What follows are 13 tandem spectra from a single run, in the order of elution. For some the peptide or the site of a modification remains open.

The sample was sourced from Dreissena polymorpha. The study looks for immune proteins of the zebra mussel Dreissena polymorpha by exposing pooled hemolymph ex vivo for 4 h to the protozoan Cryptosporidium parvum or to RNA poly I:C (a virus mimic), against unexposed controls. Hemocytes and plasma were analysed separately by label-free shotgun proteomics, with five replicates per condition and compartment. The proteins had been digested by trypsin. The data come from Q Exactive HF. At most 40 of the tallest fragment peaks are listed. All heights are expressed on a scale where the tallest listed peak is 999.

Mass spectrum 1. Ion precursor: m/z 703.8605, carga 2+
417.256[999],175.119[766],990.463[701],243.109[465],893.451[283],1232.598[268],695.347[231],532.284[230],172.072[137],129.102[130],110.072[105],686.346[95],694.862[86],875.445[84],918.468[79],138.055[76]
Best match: GNALEFSRN[Deamidated]GGKR - 0.90
Explained peaks: 175.119 = y1, 417.256 = y4, 532.284 = y5, 172.072 = b2, 243.109 = b3, 990.463 = b9, 1232.598 = b12, 695.347 = parent-NH3²⁺

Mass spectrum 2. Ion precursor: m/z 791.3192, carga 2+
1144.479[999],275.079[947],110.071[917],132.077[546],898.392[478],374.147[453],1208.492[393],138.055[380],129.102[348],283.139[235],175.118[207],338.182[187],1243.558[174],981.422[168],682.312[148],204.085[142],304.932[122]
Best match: not identified

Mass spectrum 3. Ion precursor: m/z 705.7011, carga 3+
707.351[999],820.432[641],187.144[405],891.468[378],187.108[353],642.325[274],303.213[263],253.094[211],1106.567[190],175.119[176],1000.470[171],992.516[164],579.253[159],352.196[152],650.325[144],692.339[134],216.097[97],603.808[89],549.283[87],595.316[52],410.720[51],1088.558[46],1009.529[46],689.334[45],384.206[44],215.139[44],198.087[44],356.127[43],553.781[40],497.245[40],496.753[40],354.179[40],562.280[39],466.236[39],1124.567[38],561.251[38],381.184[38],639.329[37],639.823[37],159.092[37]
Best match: TIHDK[Carboxymethyl]IGSVNTAIGTMDRK - 0.40
Explained peaks: 303.213 = y2, 549.283 = y4, 650.325 = y5, 707.351 = y6, 354.179 = y6²⁺, 820.432 = y7, 410.720 = y7²⁺, 891.468 = y8, 992.516 = y9, 1106.567 = y10, 553.781 = y10²⁺, 215.139 = b2, 352.196 = b3, 1009.529 = b9, 689.334 = y6-H2O, 1088.558 = y10-H2O, 496.753 = b9-NH3²⁺, 603.808 = b11-H2O²⁺, 639.329 = b12-H2O²⁺, 639.823 = b12-NH3²⁺, 187.144 = a2, 187.108 = internal SV, 198.087 = internal NT-H2O, 216.097 = internal NT, 253.094 = internal HD

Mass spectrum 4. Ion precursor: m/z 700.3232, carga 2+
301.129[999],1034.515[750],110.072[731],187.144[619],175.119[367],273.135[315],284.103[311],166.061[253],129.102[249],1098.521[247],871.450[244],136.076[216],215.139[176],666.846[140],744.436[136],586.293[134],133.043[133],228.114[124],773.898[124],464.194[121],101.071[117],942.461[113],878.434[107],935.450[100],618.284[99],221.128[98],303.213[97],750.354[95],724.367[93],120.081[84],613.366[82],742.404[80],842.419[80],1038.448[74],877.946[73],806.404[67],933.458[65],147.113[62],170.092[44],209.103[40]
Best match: YHYEEM[Oxidation]LLER selected as M+1 - 0.99
Explained peaks: 175.119 = y1, 806.404 = y6, 935.450 = y7, 1098.521 = y8, 618.284 = y9²⁺, 301.129 = b2, 464.194 = b3, 613.366 = y5-CH4SO, 742.404 = y6-CH4SO, 871.450 = y7-CH4SO, 1034.515 = y8-CH4SO, 586.293 = y9-CH4SO²⁺, 273.135 = a2, 110.072 = imm(H), 136.076 = imm(Y)

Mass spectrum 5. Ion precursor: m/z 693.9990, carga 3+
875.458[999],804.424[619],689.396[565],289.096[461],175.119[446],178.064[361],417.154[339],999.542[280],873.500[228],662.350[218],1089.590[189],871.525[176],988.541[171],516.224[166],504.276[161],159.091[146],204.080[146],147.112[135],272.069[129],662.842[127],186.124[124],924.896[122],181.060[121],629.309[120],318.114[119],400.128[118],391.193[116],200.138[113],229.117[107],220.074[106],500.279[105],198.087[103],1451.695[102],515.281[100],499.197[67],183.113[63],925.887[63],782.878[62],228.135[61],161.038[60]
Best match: C[Carbamidomethyl]QQVIDSC[Carbamidomethyl]TIAN[Deamidated]GKITDR - 0.99
Explained peaks: 175.119 = y1, 391.193 = y3, 504.276 = y4, 689.396 = y6, 804.424 = y7, 875.458 = y8, 988.541 = y9, 1089.590 = y10, 1451.695 = y13, 782.878 = y14²⁺, 289.096 = b2, 417.154 = b3, 516.224 = b4, 629.309 = b5, 272.069 = b2-NH3, 400.128 = b3-NH3, 499.197 = b4-NH3, 186.124 = internal GK, 200.138 = internal QV-CO, 228.135 = internal QV, 229.117 = internal ID

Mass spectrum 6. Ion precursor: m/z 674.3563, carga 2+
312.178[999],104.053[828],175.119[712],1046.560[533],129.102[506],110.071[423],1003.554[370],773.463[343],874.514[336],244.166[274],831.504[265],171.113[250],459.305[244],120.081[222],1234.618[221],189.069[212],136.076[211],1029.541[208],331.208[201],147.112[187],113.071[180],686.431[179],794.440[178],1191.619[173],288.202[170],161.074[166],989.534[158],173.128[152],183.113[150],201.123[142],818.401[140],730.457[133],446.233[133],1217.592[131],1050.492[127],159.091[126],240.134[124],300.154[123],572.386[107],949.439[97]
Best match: IGMGDTSNLK[Carbamyl]IR - 0.90
Explained peaks: 175.119 = y1, 288.202 = y2, 459.305 = y3, 572.386 = y4, 686.431 = y5, 773.463 = y6, 874.514 = y7, 989.534 = y8, 1046.560 = y9, 1234.618 = y11, 171.113 = b2, 1029.541 = y9-NH3, 1217.592 = y11-NH3, 161.074 = internal GM-CO, 189.069 = internal GM, 104.053 = imm(M)

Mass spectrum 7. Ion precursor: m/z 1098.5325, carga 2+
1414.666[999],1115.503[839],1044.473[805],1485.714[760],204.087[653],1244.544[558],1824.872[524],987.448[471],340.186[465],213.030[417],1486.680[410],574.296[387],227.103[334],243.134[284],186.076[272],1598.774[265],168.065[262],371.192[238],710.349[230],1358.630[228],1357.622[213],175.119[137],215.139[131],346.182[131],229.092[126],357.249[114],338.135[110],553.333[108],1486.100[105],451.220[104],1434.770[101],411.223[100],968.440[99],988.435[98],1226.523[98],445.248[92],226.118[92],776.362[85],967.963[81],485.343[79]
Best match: LEQPELAGLEAGPNSDEVNGR selected as M+1 - 0.99
Explained peaks: 175.119 = y1, 346.182 = y3, 445.248 = y4, 574.296 = y5, 776.362 = y7, 987.448 = y9, 1044.473 = y10, 1115.503 = y11, 1244.544 = y12, 1357.622 = y13, 1414.666 = y14, 1485.714 = y15, 1598.774 = y16, 1824.872 = y18, 243.134 = b2, 371.192 = b3, 1226.523 = y12-H2O, 967.963 = y19-H2O²⁺, 968.440 = y19-NH3²⁺, 451.220 = b4-NH3, 215.139 = a2, 226.118 = internal QP, 227.103 = internal PE, 340.186 = internal PEL, 411.223 = internal PELA, 1358.630 = y13 iso1

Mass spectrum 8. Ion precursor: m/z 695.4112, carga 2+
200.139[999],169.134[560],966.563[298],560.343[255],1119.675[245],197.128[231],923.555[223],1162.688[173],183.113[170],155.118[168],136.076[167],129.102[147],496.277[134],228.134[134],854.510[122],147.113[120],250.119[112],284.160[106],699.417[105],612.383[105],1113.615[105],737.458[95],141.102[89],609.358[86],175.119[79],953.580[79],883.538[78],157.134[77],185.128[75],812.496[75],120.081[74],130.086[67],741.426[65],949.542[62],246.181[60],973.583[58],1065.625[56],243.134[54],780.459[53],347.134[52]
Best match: NIPVSVK[Carbamyl]ISYVK - 0.85
Explained peaks: 147.113 = y1, 246.181 = y2, 496.277 = y4, 609.358 = y5, 780.459 = y6, 966.563 = y8, 1065.625 = y9, 1162.688 = y10, 228.134 = b2, 129.102 = y1-H2O, 130.086 = y1-NH3, 949.542 = y8-NH3, 200.139 = a2, 169.134 = internal PV-CO, 197.128 = internal PV, 284.160 = internal PVS, 136.076 = imm(Y)

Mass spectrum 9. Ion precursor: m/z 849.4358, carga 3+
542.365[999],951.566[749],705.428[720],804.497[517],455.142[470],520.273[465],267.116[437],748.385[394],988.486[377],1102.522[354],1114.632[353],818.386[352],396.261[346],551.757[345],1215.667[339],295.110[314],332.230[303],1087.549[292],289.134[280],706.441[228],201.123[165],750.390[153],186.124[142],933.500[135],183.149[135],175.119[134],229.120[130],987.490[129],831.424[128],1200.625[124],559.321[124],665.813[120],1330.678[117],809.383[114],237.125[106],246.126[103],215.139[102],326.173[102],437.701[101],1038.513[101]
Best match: M[Oxidation]FC[Carbamidomethyl]KPPPIDLDTYFVYPIGKK selected as M+1 - 0.99
Explained peaks: 332.230 = y3, 542.365 = y5, 705.428 = y6, 804.497 = y7, 951.566 = y8, 1114.632 = y9, 1215.667 = y10, 933.500 = y16²⁺, 295.110 = b2, 455.142 = b3, 437.701 = b7²⁺, 551.757 = b9²⁺, 665.813 = b11²⁺, 1038.513 = b9-CH4SO, 267.116 = a2, 186.124 = internal GK, 201.123 = internal ID-CO, 229.120 = internal ID, 289.134 = internal C[Carbamidomethyl]K, 326.173 = internal PID, 396.261 = internal PIGK, 520.273 = internal PPPID

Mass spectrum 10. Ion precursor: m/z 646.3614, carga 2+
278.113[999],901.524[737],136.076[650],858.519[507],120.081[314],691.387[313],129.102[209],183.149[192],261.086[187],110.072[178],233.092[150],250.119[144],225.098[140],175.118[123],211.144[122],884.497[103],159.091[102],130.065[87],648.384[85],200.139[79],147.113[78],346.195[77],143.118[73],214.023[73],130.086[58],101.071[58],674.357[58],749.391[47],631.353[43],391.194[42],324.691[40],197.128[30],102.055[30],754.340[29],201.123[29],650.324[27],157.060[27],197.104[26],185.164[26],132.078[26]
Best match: YNIPLPFK[Carbamyl]TR - 0.40
Explained peaks: 175.118 = y1, 691.387 = y5, 346.195 = y5²⁺, 901.524 = y7, 278.113 = b2, 391.194 = b3, 674.357 = y5-NH3, 884.497 = y7-NH3, 261.086 = b2-NH3, 250.119 = a2, 183.149 = internal IP-CO, 211.144 = internal IP, 120.081 = imm(F), 136.076 = imm(Y)

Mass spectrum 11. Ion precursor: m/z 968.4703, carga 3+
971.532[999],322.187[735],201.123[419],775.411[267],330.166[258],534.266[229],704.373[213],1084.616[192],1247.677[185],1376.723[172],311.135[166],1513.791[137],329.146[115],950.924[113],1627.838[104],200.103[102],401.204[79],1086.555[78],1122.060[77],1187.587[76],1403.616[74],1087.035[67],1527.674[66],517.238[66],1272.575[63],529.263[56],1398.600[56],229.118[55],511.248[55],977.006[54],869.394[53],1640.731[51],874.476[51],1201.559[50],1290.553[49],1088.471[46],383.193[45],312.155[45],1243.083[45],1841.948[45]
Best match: TVEAQMASDQTLNHEYLPVAGLPDFR selected as M+1 - 0.85
Explained peaks: 322.187 = y2, 534.266 = y4, 704.373 = y6, 775.411 = y7, 874.476 = y8, 971.532 = y9, 1084.616 = y10, 1247.677 = y11, 1376.723 = y12, 1513.791 = y13, 1627.838 = y14, 1841.948 = y16, 1122.060 = y20²⁺, 1187.587 = y21²⁺, 201.123 = b2, 330.166 = b3, 401.204 = b4, 529.263 = b5, 517.238 = y4-NH3, 977.006 = y17-NH3²⁺, 312.155 = b3-H2O, 383.193 = b4-H2O, 511.248 = b5-H2O, 200.103 = internal AQ, 229.118 = internal VE, 311.135 = internal EAQ-H2O, 329.146 = internal EAQ

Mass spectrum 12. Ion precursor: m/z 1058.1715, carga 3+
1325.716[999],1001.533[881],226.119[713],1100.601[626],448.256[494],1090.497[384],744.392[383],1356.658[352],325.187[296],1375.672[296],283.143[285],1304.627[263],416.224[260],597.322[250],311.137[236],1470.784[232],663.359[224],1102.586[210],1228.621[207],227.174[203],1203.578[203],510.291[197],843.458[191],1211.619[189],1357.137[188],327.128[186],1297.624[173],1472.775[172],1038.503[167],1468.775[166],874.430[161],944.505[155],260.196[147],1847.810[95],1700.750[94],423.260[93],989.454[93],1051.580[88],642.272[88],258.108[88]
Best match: ISGDW[Dioxidation]ILSHQQADGC[Carbamidomethyl]FPQVGTVFSSYLK - 0.35
Explained peaks: 260.196 = y2, 423.260 = y3, 510.291 = y4, 597.322 = y5, 744.392 = y6, 843.458 = y7, 944.505 = y8, 1001.533 = y9, 1100.601 = y10, 1325.716 = y12, 663.359 = y12²⁺, 1472.775 = y13, 1297.624 = b11, 1700.750 = b15, 1847.810 = b16, 1211.619 = y11-NH3, 226.119 = internal PQ, 227.174 = internal IL, 325.187 = internal PQV

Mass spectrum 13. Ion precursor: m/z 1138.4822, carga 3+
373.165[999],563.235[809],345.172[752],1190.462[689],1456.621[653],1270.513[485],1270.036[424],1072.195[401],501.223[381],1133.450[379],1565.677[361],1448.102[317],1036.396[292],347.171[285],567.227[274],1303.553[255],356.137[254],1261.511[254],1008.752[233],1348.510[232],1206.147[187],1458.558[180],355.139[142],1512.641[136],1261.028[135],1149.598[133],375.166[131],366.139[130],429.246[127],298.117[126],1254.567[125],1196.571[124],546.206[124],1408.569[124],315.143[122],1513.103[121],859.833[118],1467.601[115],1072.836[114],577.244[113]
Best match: WWQPGGYPYNFALDDVYIGPPC[Carbamidomethyl]TDNC[Carbamidomethyl]NR with a potassium ion in place of a proton (+37.956 Da); the site is not settled - 0.40
Explained peaks: 563.235 = y4, 1036.396 = y8, 1133.450 = y9, 567.227 = y9²⁺, 1190.462 = y10, 1303.553 = y11, 1565.677 = y13, 859.833 = y14²⁺, 1270.036 = y21²⁺, 1408.569 = y24²⁺, 373.165 = b2, 501.223 = b3, 546.206 = y4-NH3, 1261.028 = y21-H2O²⁺, 1261.511 = y21-NH3²⁺, 1448.102 = y25-H2O²⁺, 1512.641 = y26-NH3²⁺, 345.172 = a2, 315.143 = internal WQ, 375.166 = internal PYN